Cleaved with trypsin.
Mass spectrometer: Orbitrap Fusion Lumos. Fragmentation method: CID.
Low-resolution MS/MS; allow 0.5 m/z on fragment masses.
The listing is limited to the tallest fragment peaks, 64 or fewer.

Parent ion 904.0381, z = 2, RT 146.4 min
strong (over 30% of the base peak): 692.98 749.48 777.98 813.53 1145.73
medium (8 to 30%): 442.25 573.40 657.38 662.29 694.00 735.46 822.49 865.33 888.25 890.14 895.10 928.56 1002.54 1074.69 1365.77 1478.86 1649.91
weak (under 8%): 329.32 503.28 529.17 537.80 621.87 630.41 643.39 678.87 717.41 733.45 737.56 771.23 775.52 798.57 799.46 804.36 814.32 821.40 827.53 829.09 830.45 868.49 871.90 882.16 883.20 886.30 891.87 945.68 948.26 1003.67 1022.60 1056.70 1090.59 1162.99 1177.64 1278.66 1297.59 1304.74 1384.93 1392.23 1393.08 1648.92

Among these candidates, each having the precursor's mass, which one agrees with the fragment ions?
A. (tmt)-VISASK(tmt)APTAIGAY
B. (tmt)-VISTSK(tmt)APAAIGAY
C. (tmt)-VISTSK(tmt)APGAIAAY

B fits best. How many b and y ions match? 12 for A, 22 for B and 18 for C.

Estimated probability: 0.99
Ions assigned: 329.32 -> b1, 442.25 -> b2, 573.40 -> b7++, 630.41 -> b4, 657.38 -> b9++, 662.29 -> y7, 692.98 -> b10++, 717.41 -> b5, 733.45 -> y8, 749.48 -> b11++, 777.98 -> b12++, 813.53 -> b13++, 895.10 -> precursor-H2O++, 1056.70 -> b6-H2O, 1074.69 -> b6, 1090.59 -> y9, 1145.73 -> b7, 1177.64 -> y10, 1278.66 -> y11, 1365.77 -> y12, 1384.93 -> b10, 1478.86 -> y13